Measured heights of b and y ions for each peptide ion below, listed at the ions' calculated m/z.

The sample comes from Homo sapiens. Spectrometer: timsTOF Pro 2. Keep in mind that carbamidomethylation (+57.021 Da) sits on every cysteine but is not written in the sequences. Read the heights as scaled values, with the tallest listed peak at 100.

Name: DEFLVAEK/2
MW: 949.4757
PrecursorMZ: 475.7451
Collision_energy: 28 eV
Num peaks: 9
245.08 25 b2
276.16 100 y2
347.19 91 y3
392.15 21 b3
446.26 89 y4
505.23 40 b4
559.34 49 y5
706.41 98 y6
835.46 72 y7

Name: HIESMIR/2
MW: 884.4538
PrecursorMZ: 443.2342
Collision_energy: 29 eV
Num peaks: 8
251.15 31 b2
288.20 48 y2
380.19 19 b3
467.22 40 b4
506.28 62 y4
598.27 26 b5
635.32 100 y5
748.40 50 y6

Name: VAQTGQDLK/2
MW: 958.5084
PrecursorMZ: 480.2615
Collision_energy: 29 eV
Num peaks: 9
260.20 43 y2
299.17 25 b3
375.22 29 y3
503.28 36 y4
560.30 70 y5
661.35 100 y6
700.33 40 b7
789.41 34 y7
860.45 9 y8

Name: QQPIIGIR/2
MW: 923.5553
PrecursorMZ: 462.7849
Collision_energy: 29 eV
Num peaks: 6
288.20 53 y2
345.22 62 y3
458.31 100 y4
571.39 47 y5
668.45 96 y6
796.50 27 y7

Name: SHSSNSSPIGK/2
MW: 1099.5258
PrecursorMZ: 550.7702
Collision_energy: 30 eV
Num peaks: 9
225.10 37 b2
317.22 65 y3
399.16 100 b4
414.27 21 y4
513.21 34 b5
588.34 36 y6
600.24 9 b6
702.38 31 y7
876.44 22 y9